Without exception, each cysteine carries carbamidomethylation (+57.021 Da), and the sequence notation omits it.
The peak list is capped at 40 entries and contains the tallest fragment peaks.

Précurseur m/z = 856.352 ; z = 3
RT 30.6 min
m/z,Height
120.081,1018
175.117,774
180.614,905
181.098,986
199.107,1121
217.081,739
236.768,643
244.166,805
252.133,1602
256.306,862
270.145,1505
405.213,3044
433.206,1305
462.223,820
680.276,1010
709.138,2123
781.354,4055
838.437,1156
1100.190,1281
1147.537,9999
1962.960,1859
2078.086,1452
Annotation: y_1 +R at 175.117 | y_7 at 781.354 | b_2 +TD at 217.081 | imm. F at 120.081
Peptide: TDDSGGGYHTNYAGFDQGSYNQGR, weak

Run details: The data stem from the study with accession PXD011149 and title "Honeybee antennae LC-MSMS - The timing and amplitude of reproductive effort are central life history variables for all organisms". The specimen is from Apis mellifera. The enzyme used for digestion was trypsin. Instrument for these spectra: Q Exactive.